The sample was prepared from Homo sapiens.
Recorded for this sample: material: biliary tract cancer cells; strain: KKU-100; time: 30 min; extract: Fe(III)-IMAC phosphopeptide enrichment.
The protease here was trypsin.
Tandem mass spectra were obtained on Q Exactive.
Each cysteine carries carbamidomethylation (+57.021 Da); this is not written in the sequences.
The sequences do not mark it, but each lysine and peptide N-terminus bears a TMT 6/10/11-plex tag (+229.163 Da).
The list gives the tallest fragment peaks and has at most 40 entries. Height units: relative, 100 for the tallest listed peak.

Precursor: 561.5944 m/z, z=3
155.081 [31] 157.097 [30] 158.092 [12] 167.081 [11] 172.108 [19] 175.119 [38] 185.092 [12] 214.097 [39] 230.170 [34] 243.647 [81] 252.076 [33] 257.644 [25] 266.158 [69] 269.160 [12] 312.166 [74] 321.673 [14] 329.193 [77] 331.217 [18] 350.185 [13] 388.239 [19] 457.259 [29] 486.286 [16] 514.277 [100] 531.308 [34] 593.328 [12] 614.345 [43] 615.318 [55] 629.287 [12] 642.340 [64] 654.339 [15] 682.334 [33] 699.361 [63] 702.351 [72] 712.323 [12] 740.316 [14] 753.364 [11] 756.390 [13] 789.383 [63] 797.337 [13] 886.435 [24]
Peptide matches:
#1 TGS[+79.9663]GQGPSSTGQPGR 99%
Calculated mass: 1681.7624 Da
Precursor mass error: -0.6 ppm
Intensity explained: 62%
Backbone bonds with an ion: 10 of 14
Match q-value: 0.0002
Protein match: Protein AHNAK2 (AHNAK2, Q8IVF2)
Order taken from the database: S3-Q5, G11-Q12, P13-G14
Peak identities: 175.119 [y_1] | 329.193 [y_3] | 514.277 [y_5] | 615.318 [y_6] | 702.351 [y_7] | 789.383 [y_8] | 886.435 [y_9] | 331.217 [b_1] | 388.239 [b_2] | 740.316 [b_5] | 797.337 [b_6] | 158.092 [y_1-NH3] | 312.166 [y_3-NH3] | 642.340 [b_5-H3PO4] | 699.361 [b_6-H3PO4] | 712.323 [a_5] | 155.081 [internal-GP] | 157.097 [internal-PS-CO] | 167.081 [internal-PS-H2O] | 185.092 [internal-PS] | 230.170 [tag ion]